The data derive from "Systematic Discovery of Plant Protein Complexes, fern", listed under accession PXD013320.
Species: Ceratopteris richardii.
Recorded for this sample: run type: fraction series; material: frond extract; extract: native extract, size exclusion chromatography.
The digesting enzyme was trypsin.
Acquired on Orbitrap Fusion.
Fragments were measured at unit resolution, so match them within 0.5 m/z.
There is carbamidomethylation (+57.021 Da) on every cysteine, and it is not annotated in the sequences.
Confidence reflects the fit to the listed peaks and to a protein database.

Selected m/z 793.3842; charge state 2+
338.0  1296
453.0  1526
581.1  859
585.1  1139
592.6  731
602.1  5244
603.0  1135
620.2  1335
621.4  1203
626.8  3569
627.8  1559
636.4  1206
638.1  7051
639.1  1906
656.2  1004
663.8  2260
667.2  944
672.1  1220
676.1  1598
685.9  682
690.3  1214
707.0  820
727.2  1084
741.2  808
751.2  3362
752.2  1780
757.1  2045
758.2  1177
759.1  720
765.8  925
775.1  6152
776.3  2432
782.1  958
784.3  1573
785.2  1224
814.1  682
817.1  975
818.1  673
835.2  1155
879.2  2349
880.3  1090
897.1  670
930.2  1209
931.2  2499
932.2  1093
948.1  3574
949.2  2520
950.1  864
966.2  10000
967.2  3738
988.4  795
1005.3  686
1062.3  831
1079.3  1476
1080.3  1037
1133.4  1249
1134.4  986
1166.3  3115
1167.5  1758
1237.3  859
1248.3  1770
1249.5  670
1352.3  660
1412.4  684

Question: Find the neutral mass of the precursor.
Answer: Result 1584.754 Da; calc: (m/z − 1.00728) × 2.

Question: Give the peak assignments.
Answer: 338.0 = y2 +YR | 453.0 = y3 +D | 581.1 = y4 +Q | 638.1 = y5 +G | 751.2 = y6 +L | 879.2 = y7 +Q | 966.2 = y8 +S | 1079.3 = y9 +I | 1166.3 = y10 +S | 1237.3 = y11 +A | 676.1 = y12++ +N | 620.2 = b6 | 835.2 = b8 +SQ | 948.1 = b9 +L | 1005.3 = b10 +G | 1133.4 = b11 +Q | 1248.3 = b12 +D | 1062.3 = y9-NH3 | 602.1 = b6-H2O | 817.1 = b8-H2O | 930.2 = b9-H2O | 931.2 = b9-NH3 | 988.4 = b10-NH3 | 784.3 = precursor-H2O++ | 639.1 = y5 isotope | 752.2 = y6 isotope | 880.3 = y7 isotope | 932.2 = b9-NH3 isotope | 967.2 = y8 isotope | 1080.3 = y9 isotope | 1134.4 = b11 isotope | 1167.5 = y10 isotope

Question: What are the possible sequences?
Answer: AYNASISQLGQDYR - near certain

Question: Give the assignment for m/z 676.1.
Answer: Identity of m/z 676.1: y12++ - the last 12 residues (NASISQLGQDYR), charge 2+.

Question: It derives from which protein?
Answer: Pesticidal crystal protein domain-containing protein (KP509_03G009700, A0A8T2V4X4), residues 84 to 97 (shared; other genes: 5).